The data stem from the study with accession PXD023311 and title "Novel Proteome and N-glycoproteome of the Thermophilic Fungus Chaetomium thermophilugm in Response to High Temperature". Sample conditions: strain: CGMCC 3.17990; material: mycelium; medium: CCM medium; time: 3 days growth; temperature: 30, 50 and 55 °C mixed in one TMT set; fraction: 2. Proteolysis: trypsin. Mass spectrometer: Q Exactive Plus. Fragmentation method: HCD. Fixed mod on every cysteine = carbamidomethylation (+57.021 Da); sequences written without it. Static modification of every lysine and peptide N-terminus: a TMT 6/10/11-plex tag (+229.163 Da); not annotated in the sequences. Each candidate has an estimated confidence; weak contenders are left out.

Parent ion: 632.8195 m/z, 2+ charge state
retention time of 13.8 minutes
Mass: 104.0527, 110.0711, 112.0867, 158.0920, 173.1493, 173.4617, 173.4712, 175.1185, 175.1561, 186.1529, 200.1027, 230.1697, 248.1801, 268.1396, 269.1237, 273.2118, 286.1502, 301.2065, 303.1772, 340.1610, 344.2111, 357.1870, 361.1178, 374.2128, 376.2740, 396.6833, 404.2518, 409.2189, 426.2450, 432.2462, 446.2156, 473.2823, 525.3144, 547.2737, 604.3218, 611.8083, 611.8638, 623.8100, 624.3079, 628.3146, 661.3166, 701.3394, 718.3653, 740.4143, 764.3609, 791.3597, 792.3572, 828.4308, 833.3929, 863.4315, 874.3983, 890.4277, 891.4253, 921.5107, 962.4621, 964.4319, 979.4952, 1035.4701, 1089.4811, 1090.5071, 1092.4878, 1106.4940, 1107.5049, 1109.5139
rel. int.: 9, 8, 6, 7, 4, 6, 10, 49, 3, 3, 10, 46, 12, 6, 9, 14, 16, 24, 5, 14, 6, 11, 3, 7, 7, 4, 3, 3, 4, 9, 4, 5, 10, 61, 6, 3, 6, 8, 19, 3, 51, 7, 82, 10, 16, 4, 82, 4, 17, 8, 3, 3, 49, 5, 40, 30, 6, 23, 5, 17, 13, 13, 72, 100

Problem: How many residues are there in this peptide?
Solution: Its length is 9 residues.

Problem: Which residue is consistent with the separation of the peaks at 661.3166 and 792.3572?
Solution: The gap is 131.0406, which matches methionine (M), residue mass 131.0405.

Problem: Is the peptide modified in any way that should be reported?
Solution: No reportable modification.

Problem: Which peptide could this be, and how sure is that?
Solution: AMDNMVAQR
P(correct): 99%

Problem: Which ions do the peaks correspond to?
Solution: 104.0527 = immonium M | 112.0867 = immonium R-NH3 | 158.0920 = y1-NH3 | 175.1185 = y1 | 200.1027 = internal AQ | 230.1697 = tag ion | 273.2118 = a1 | 286.1502 = y2-NH3 | 301.2065 = b1 | 303.1772 = y2 | 357.1870 = y3-NH3 | 361.1178 = internal MDN | 374.2128 = y3 | 404.2518 = a2 | 432.2462 = b2 | 473.2823 = y4 | 547.2737 = b3 | 604.3218 = y5 | 623.8100 = prec-H2O^2 | 624.3079 = prec-NH3^2 | 661.3166 = b4 | 701.3394 = y6-NH3 | 718.3653 = y6 | 764.3609 = a5 | 792.3572 = b5 | 833.3929 = y7 | 863.4315 = a6 | 874.3983 = b6-NH3 | 891.4253 = b6 | 962.4621 = b7 | 964.4319 = y8